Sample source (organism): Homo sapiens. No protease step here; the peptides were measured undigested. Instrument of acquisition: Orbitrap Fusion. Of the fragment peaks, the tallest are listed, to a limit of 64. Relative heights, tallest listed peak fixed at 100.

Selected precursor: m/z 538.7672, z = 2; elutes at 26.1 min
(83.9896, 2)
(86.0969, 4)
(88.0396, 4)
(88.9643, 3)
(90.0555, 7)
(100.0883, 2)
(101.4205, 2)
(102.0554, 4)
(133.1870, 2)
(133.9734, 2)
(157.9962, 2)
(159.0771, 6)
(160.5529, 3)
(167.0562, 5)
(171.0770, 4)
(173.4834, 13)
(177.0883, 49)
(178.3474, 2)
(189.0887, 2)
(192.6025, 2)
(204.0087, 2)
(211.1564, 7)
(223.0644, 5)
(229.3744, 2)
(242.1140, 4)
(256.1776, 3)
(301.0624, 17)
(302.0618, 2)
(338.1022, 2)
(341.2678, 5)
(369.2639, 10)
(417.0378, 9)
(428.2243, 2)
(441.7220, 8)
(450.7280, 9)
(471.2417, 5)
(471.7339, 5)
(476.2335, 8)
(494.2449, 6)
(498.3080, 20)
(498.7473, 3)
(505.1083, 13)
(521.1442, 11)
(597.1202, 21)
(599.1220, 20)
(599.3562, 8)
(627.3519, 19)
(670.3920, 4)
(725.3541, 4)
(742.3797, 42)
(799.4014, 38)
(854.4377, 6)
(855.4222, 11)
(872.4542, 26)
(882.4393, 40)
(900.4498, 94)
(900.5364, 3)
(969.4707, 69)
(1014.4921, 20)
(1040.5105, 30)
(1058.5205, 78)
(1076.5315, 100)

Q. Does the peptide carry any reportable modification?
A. Nope.

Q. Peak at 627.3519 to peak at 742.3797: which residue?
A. They sit 115.0278 apart, and that matches aspartate (D) (residue mass 115.0269).

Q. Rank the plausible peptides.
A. RVIEEDGTSA
Estimated confidence: 0.99

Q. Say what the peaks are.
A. Imm-L/I at 86.0969; Imm-D at 88.0396; y1 at 90.0555; Imm-E at 102.0554; y2-H2O at 159.0771; int(TS-H2O) at 171.0770; y2 at 177.0883; int(TS) at 189.0887; b2 at 256.1776; a3 at 341.2678; b3 at 369.2639; b8-H2O 2+ at 441.7220; b8 2+ at 450.7280; b9 2+ at 494.2449; b4 at 498.3080; a5 at 599.3562; b5 at 627.3519; b6-NH3 at 725.3541; b6 at 742.3797; b7 at 799.4014; a8 at 872.4542; b8-H2O at 882.4393; b8 at 900.4498; b9-H2O at 969.4707; p at 1076.5315

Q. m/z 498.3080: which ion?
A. m/z 498.3080 = b4; the first 4 residues (RVIE), charge 1+.

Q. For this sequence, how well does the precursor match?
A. The error is +4.9 ppm, given a calculated m/z of 538.7646.

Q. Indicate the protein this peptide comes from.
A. Frizzled-3 (FZD3, Q9NPG1), residues 657 to 666.

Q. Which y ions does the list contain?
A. y1 and y2.